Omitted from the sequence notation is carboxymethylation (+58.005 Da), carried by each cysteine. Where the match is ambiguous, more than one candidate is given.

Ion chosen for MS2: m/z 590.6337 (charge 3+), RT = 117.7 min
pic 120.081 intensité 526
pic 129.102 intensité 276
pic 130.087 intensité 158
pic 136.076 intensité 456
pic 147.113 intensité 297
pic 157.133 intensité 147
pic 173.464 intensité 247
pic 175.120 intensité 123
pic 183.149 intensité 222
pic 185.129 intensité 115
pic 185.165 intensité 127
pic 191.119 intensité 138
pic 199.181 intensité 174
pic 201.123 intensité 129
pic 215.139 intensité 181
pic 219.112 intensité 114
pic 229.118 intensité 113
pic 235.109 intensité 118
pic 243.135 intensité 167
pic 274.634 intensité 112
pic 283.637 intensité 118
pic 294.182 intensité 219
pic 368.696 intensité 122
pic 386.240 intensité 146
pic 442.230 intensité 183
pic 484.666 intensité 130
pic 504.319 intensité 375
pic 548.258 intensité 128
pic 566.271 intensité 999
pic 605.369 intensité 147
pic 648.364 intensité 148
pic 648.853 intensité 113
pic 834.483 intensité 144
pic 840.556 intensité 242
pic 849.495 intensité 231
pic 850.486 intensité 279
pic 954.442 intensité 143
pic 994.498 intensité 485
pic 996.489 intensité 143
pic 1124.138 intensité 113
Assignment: HVNTNPLCDLTPIFK
Conf.: 0.90
Molecular formula: C79H124N20O24S | Theoretical neutral mass: 1768.8818 Da | Mass error: -1.4 ppm | Share of listed intensity explained: 50% | Cleavages seen: 6 of 14 | From protein: Nuclear pore complex protein Nup50 (NUP50, Q9UKX7) | Location: 174-188 | Protein's organism: Homo sapiens | Precursor neutral mass: 1768.879 Da | Order not fixed by the main ion series: H1-N5, P6-L7, C8-L10, P12-I13
Fragment ions: imm. F at 120.081 | y1-H2O at 129.102 | y1-NH3 at 130.087 | y1 at 147.113 | internal-DL-CO at 201.123 | internal-LT at 215.139 | internal-DL at 229.118 | b5-H2O^2 at 274.634 | b5^2 at 283.637 | y2 at 294.182 | y4 at 504.319 | b5-H2O at 548.258 | b5 at 566.271 | y5 at 605.369 | y8 at 994.498

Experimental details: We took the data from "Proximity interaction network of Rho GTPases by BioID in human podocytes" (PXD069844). Biological source: Homo sapiens. Conditions of this sample: material: immortalized podocytes, streptavidin pulldown; treatment: BioID bait Rac1; genotype: nucleotide-free mutant. Proteolytic enzyme: trypsin. The measurements were made on Orbitrap Fusion.